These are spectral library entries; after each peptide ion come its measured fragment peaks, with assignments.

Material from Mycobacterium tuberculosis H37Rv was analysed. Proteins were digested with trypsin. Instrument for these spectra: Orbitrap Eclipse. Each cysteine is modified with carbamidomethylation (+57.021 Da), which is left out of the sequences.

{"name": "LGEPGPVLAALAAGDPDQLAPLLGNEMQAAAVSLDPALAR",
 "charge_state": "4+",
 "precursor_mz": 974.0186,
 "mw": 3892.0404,
 "peak_list": [[116.478,1],[129.064,2,"int. AG"],[140.791,2],[141.102,2,"int. AP-CO"],[143.118,2,"a2"],[157.134,2,"int. LA-CO"],[169.097,3,"int. AP"],[169.167,2],[171.112,3,"b2"],[175.119,7,"y1"],[181.670,6],[183.149,9,"int. PL-CO"],[185.092,2,"int. DP-CO"],[185.130,2,"int. LA"],[187.106,2,"int. VS"],[197.128,2,"int. PV"],[211.144,9,"int. PL"],[213.087,10,"int. DP"],[230.113,10],[244.092,4,"int. DQ"],[246.156,4,"y2"],[282.182,5,"int. LAP"],[284.124,2,"int. GEP"],[300.155,2,"b3"],[310.213,2,"int. PVL"],[323.136,2],[323.207,5],[324.229,3,"int. PLL"],[337.185,2],[341.146,26,"int. PDQ"],[351.204,11,"int. PGPV"],[353.221,3,"int. PALA"],[368.235,2],[381.256,3],[428.217,3,"int. DQLA"],[436.289,3],[454.232,7,"b5"],[456.175,4,"int. DPDQ"],[464.288,9,"int. PGPVL"],[477.740,3],[480.245,3],[495.295,3,"int. PLLGN"],[497.277,3],[499.262,2],[509.327,2],[510.302,4,"y5-NH3"],[513.266,3],[521.322,2],[525.262,6],[527.331,100,"y5"],[527.424,4],[535.326,6,"int. PGPVLA"],[584.236,2],[606.361,7],[614.221,2],[624.336,10,"y6-H2O"],[642.355,10,"y6"],[650.351,6,"b7"],[652.350,3],[655.267,3],[695.365,3],[719.444,8],[720.457,2],[738.360,3],[743.908,3],[755.438,8,"y7"],[763.439,6,"b8"],[768.347,4],[790.485,6],[801.422,2],[834.476,7,"b9"],[840.396,3],[842.474,28,"y8"],[852.430,3],[861.524,4],[883.430,7],[893.972,3],[905.507,8,"b10"],[941.541,17,"y9"],[954.471,6],[955.488,2],[1008.490,3],[1012.575,16,"y10"],[1018.589,9,"b11"],[1019.566,7],[1025.509,6],[1033.573,9],[1083.616,16,"y11"],[1089.633,5,"b12"],[1090.634,7],[1154.650,10,"y12"],[1156.630,3],[1160.680,3,"b13"],[1161.673,4,"b13 M+1"],[1282.700,6,"y13"],[1315.721,2],[1332.719,10,"b15"]]}
Confidence: 99%

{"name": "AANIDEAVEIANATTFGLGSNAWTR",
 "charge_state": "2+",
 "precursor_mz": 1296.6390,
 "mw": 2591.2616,
 "peak_list": [[112.197,2],[112.784,3],[116.209,3],[122.081,3],[129.102,4],[138.055,5],[143.082,5,"b2"],[143.118,4,"int. AV-CO"],[158.093,4,"y1-NH3"],[165.696,3],[171.113,4,"int. AV"],[175.118,16,"y1"],[177.228,4],[181.650,9],[181.671,12],[186.088,9,"int. AN"],[200.139,6,"int. NI-CO"],[204.122,4],[228.135,9,"int. NI"],[229.120,8,"int. ID"],[232.140,4],[245.078,7,"int. DE"],[254.150,5],[257.125,26,"b3"],[260.949,5],[276.165,8,"y2"],[283.139,4],[299.173,5,"int. ANI"],[300.154,5,"int. EAV"],[316.115,18,"int. DEA"],[325.186,5],[330.192,100],[342.215,7,"a4"],[343.162,9,"int. NID"],[370.210,9,"b4"],[415.185,5,"int. DEAV"],[445.221,5,"y3-NH3"],[457.257,22],[462.247,10,"y3"],[468.211,8,"b5-NH3"],[485.237,8,"b5"],[500.244,7],[533.282,8,"y4"],[543.245,7],[597.254,8,"b6-NH3"],[614.277,7,"b6"],[647.326,9,"y5"],[668.289,12,"b7-NH3"],[685.322,11,"b7"],[703.326,6],[734.368,5,"y6"],[742.732,5],[784.392,6,"b8"],[791.383,20,"y7"],[961.487,24,"y9"],[1108.552,13,"y10"],[1209.598,16,"y11"],[1266.630,8],[1310.656,12,"y12"],[1311.641,11],[1381.677,12,"y13"],[1415.133,5],[1495.752,8,"y14"],[1566.781,7,"y15"],[1567.770,11],[1634.890,5],[1679.869,6,"y16"]]}
Confidence: 99%

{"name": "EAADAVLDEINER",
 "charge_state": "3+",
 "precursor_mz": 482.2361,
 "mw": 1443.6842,
 "peak_list": [[115.087,2],[120.081,58],[129.102,8],[130.086,5],[136.076,3],[141.102,5],[143.118,3],[147.112,7],[155.081,3],[158.092,2,"y1-NH3"],[159.076,2],[169.097,3],[173.092,2,"a2"],[173.129,4],[175.119,9,"y1"],[177.102,9],[181.652,4],[181.672,2],[183.077,2,"b2-H2O"],[185.092,6],[187.071,3],[187.144,6],[197.127,3],[201.123,5],[212.103,2],[213.087,11],[217.082,3],[217.134,10],[222.125,2],[226.119,3],[229.118,5],[230.151,2],[240.135,4],[244.093,5],[245.078,5],[245.129,5],[248.160,19],[258.108,7,"int. AAD"],[304.163,3,"y2"],[311.172,3],[323.134,3],[326.171,5],[329.146,3,"int. AADA"],[330.191,2],[331.204,3],[341.147,2],[357.178,3,"int. EIN"],[359.194,2],[360.156,3],[369.141,13,"b4-H2O"],[377.205,2],[382.208,2],[387.152,4,"b4"],[399.702,4],[401.180,4,"y3-NH3"],[408.709,100],[418.205,19,"y3"],[435.158,2],[440.180,8,"b5-H2O"],[441.194,3],[446.237,2],[458.192,7,"b5"],[472.207,4,"int. DEIN"],[491.246,10],[493.243,2],[523.274,2],[529.267,2,"a6"],[531.289,17,"y4"],[539.245,4,"b6-H2O"],[548.257,3],[551.264,3],[557.256,4,"b6"],[569.259,9],[593.288,2],[604.332,24],[616.363,4],[631.344,2],[642.321,5,"y5-H2O"],[652.308,2],[653.299,2],[660.333,17,"y5"],[670.315,2],[676.364,3],[677.367,7],[685.365,3],[701.342,2],[702.331,2],[715.339,3],[716.322,2],[719.359,61],[744.427,4],[749.360,4],[757.355,2,"y6-H2O"],[758.344,3],[775.360,28,"y6"],[790.450,4],[798.396,3],[806.410,2],[816.411,51],[888.445,9,"y7"]]}
Confidence: 99%

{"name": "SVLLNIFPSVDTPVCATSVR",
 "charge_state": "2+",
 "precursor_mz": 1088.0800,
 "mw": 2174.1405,
 "peak_list": [[110.054,2],[110.165,2],[110.173,1],[113.575,2],[120.081,6,"imm. F"],[129.102,2],[142.086,3],[154.308,2],[158.091,2,"y1-NH3"],[159.113,23,"a2"],[167.082,3,"int. PS-H2O"],[169.134,3,"int. PV-CO"],[175.119,11,"y1"],[181.655,9],[185.091,2,"int. PS"],[185.166,4,"int. VL-CO"],[187.108,24,"b2"],[197.129,3,"int. PV"],[199.180,11,"int. LL-CO"],[200.139,15,"int. LN-CO"],[201.124,3],[211.109,3],[213.160,3,"int. VL"],[227.176,12,"int. LL"],[228.135,22,"int. LN"],[237.965,2],[241.117,2],[255.171,11],[261.161,3,"int. IF"],[271.144,2],[282.181,12,"b3-H2O"],[286.166,8],[289.155,3],[296.197,6],[297.156,6],[300.192,33,"b3"],[314.152,3],[315.167,5],[316.167,3],[330.192,100],[341.219,24,"int. LLN"],[352.190,3],[357.161,3,"int. PVC"],[361.223,3,"y3"],[368.254,4],[369.215,8],[375.202,4,"int. NIF"],[395.267,7,"b4-H2O"],[396.224,4],[397.213,4],[399.193,6],[413.280,7,"b4"],[415.240,3],[454.305,3,"int. LLNI"],[457.255,18],[462.274,3,"y4"],[472.241,3],[482.298,6],[492.280,4],[493.232,3],[499.264,3],[509.309,6,"b5-H2O"],[510.295,8,"b5-NH3"],[517.276,5],[527.323,6,"b5"],[529.245,4,"int. PVCAT"],[533.300,3,"y5"],[640.410,7,"b6"],[652.329,4],[693.343,4,"y6"],[783.702,3],[872.433,4,"y8-NH3"],[889.459,18,"y8"],[911.415,3],[946.480,16],[955.516,3],[972.497,4,"y9-H2O"],[990.507,56,"y9"],[992.499,6],[1105.530,12,"y10"],[1142.657,3],[1204.603,5,"y11"],[1291.636,8,"y12"],[1344.662,4],[1345.664,4],[1364.403,3],[1370.671,4,"y13-H2O"],[1388.686,56,"y13"],[1389.689,62,"y13 M+1"],[1535.762,12,"y14"],[1536.762,13,"y14 M+1"],[1537.743,5]]}
Confidence: 99%